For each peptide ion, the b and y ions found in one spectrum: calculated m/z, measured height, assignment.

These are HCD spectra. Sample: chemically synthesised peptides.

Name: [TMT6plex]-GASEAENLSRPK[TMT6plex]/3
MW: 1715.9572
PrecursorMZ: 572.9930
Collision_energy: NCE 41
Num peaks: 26
237.17 9 y2²⁺
287.19 11 b1
358.23 12 b2
358.73 3 y4²⁺
376.28 33 y1
415.28 5 y5²⁺
445.26 14 b3
472.30 28 y6²⁺
473.33 100 y2
572.34 26 y8²⁺
574.30 46 b4
622.83 11 b10²⁺
645.34 40 b5
671.35 5 b11²⁺
680.38 28 y10²⁺
715.89 10 y11²⁺
716.46 3 y4
774.38 41 b6
888.43 40 b7
943.59 3 y6
1001.51 8 b8
1072.63 4 y7
1088.54 8 b9
1143.67 10 y8
1272.71 4 y9
1359.74 4 y10

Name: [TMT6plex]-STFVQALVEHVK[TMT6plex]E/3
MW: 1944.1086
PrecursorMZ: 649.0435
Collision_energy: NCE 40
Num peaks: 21
317.20 4 b1
371.23 22 y4²⁺
418.25 17 b2
435.75 4 y5²⁺
505.32 100 y2
541.82 2 y7²⁺
565.32 95 b3
604.39 62 y3
664.39 72 b4
671.37 4 b10²⁺
741.45 41 y4
764.44 7 y11²⁺
792.45 57 b5
863.48 78 b6
870.49 29 y5
969.56 14 y6
976.57 29 b7
1075.63 7 b8
1082.64 3 y7
1153.68 4 y8
1204.68 11 b9

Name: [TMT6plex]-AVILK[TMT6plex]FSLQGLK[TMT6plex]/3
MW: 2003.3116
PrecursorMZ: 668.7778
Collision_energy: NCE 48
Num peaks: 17
301.21 100 b1
376.28 37 y1
400.28 98 b2
489.36 10 y2
492.35 10 b5²⁺
513.36 65 b3
546.38 22 y3
565.89 5 b6²⁺
609.40 6 b7²⁺
626.44 27 b4
665.95 2 b8²⁺
674.44 10 y4
729.98 1 b9²⁺
787.52 5 y5
874.56 6 y6
983.70 2 b5
1021.62 4 y7

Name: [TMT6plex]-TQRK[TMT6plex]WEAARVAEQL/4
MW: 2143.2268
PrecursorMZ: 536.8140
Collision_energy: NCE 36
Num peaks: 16
132.10 38 y1
260.16 4 y2
308.19 10 b3²⁺
324.88 8 b4³⁺
331.22 4 b1
386.91 8 b5³⁺
429.92 44 b6³⁺
459.28 8 b2
477.28 15 b8³⁺
529.32 8 b9³⁺
562.66 6 y12³⁺
586.02 12 b11³⁺
629.03 100 b12³⁺
671.72 69 b13³⁺
765.44 6 y11²⁺
857.48 19 y8

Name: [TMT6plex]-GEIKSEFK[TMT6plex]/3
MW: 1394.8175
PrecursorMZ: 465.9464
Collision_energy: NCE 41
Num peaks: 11
262.18 3 y2²⁺
287.19 9 b1
372.73 7 b5²⁺
376.28 68 y1
416.23 100 b2
523.34 48 y2
529.32 29 b3
652.39 19 y3
657.41 8 b4
739.42 26 y4
867.51 4 y5